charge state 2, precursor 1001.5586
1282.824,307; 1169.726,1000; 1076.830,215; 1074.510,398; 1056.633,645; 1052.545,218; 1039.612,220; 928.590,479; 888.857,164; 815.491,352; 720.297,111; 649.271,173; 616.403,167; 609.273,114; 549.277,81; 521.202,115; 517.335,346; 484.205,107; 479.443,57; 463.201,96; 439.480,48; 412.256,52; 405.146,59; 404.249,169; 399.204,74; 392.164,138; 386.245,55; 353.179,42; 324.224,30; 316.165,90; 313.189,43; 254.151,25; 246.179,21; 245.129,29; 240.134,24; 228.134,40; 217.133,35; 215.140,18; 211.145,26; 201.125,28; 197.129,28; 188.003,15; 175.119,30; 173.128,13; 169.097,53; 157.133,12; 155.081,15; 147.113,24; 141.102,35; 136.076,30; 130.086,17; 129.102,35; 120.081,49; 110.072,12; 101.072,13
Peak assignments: 147.113 -> y1; 246.179 -> y2; 404.249 -> y4; 517.335 -> y5; 616.403 -> y6; 815.491 -> y8; 928.590 -> y9; 1056.633 -> y10; 1169.726 -> y11; 1282.824 -> y12; 169.097 -> b2; 316.165 -> b3; 463.201 -> b4; 720.297 -> b6; 1074.510 -> b9; 129.102 -> y1-H2O; 130.086 -> y1-NH3; 386.245 -> y4-H2O; 1039.612 -> y10-NH3; 399.204 -> b4-CH4SO; 141.102 -> a2; 173.128 -> int TV-CO; 201.125 -> int TV; 217.133 -> int PF-CO; 228.134 -> int QV; 245.129 -> int PF; 313.189 -> int QLA; 392.164 -> int PFM(+15.99); 405.146 -> int M(+15.99)EQ; 412.256 -> int LAQV; 101.072 -> immonium Q; 120.081 -> immonium F
What it could be: {"APFM(+15.99)EQLLQLAQVLGTVK": "high, 99%"}
Modifications: oxidation on M4; Theoretical neutral mass: 2001.0969 Da; Precursor mass error: +2.9 ppm; Matched intensity: 76%; Bond coverage: 13 of 17; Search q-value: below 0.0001; From protein: HEAT repeat-containing protein (BN1205_012790, B9PYG8); Location: 932-949; Neutral mass: 2001.103 Da

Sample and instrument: Species in the dataset: Homo sapiens and Toxoplasma gondii RH. Experimental condition: strain: RH AP2XII-1 mAID / AP2XI-2 mAID; material: infected human foreskin fibroblast cells; genotype: AP2XII-1 and AP2XI-2 conditional double knockdown (auxin-inducible degron); treatment: indole-3-acetic acid (AP2 depletion); time: 48 h; medium: DMEM with 10% fetal bovine serum. Digestion of the proteins employed trypsin. Instrument: Q Exactive HF.